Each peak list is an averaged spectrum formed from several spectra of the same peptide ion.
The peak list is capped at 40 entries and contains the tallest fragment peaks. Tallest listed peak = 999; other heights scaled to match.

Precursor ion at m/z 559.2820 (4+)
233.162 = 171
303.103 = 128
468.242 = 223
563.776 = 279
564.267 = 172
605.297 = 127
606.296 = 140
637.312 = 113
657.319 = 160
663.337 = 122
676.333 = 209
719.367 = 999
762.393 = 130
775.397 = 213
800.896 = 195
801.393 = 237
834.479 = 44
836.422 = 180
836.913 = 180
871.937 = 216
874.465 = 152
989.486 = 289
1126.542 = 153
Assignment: FLC[Carbamidomethyl]AAAYPTIHDVVAHYASK
Confidence in the match: very strong, 99%
Elemental formula: C103H152N26O28S | Monoisotopic mass: 2233.0990 Da | Cleavages seen: 11 of 19 | From protein: NADPH HC-toxin reductase 1 (Hm1, O49163) | Organism: Zea mays | Residues whose order the peaks leave open: F1-A4, P8-I10, Y17-K20
Fragment annotation:
719.367 → y13++
989.486 → y9
563.776 → y10++
801.393 → y14++ isotope
468.242 → y4
871.937 → y16++
775.397 → y7
676.333 → y6
800.896 → y14++
836.422 → y15++
836.913 → y15++ isotope
564.267 → PTIHD internal
233.162 → a2
1126.542 → y10
874.465 → y8
303.103 → C[Carbamidomethyl]AA internal
605.297 → y5
663.337 → PTIHDV internal

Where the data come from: The analysed material came from Zea mays. Ion dissociation was performed by CID.